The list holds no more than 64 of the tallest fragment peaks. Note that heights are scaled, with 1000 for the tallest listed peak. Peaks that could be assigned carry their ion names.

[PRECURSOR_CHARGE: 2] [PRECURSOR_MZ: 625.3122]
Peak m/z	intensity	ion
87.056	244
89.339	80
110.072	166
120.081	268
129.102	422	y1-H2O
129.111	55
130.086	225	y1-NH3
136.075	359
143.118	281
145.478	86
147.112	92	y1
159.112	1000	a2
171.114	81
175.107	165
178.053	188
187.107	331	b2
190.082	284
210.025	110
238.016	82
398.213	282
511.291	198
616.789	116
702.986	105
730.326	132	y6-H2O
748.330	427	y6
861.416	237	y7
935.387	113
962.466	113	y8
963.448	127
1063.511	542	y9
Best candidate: SVTTIEIEDS[Formyl]K, probability 85%
Monoisotopic mass: 1248.6085 Da; Explained intensity: 51%; Bonds covered: 5 of 10; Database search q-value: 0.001; Measured neutral mass: 1248.610 Da

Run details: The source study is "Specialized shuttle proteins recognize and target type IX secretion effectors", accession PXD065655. The sample is from Flavobacterium johnsoniae. The sample: strain: CJ1827 (streptomycin-resistant derivative of ATCC 17061); material: cell lysate; medium: Casitone Yeast Extract (CYE); extract: anti-GFP co-immunoprecipitation after DSSO cross-linking. Protein cleavage by trypsin. Spectra were acquired on Q Exactive Plus. Charge deconvolution was applied to those fragments whose charge was readable.